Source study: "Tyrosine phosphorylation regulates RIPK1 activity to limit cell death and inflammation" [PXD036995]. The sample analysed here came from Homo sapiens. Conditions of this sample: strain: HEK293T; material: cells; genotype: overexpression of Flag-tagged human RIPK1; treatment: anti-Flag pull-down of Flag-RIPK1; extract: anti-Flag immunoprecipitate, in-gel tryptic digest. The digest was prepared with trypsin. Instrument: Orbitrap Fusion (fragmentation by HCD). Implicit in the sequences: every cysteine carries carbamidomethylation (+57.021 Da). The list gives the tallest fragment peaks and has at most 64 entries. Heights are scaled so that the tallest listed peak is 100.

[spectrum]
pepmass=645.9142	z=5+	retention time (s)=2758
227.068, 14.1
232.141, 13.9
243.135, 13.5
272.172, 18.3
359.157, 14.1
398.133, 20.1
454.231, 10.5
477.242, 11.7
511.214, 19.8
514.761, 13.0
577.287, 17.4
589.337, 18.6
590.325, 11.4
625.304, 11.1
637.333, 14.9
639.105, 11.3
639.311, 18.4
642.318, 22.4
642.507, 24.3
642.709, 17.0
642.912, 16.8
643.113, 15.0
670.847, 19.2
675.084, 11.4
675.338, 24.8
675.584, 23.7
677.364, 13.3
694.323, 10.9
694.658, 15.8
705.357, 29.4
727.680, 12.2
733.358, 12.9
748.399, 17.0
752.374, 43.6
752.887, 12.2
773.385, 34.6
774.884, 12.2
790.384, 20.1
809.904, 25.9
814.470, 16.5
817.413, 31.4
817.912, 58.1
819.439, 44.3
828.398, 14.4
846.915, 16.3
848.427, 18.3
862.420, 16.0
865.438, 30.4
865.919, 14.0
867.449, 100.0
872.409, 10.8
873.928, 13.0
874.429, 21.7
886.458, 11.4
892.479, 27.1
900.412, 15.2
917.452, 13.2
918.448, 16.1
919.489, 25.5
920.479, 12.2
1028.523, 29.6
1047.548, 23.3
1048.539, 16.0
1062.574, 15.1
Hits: {"EDGNILGHKLEYNYNSHNVYIM(+31.99)ADKQK": "40%"}
Assignments: 589.337: y5+ | 752.374: y6+ | 865.438: y7+ | 1028.523: y8+ | 514.761: y8++ | 733.358: y12++ | 790.384: y13++ | 642.318: b6+ | 848.427: y7-NH3+ | 227.068: b2-H2O+ | 398.133: b4-H2O+ | 511.214: b5-H2O+ | 872.409: b15-NH3++ | 642.507: p-NH3^5 | 642.709: p-NH3^5 iso1 | 642.912: p-NH3^5 iso2 | 643.113: p-NH3^5 iso3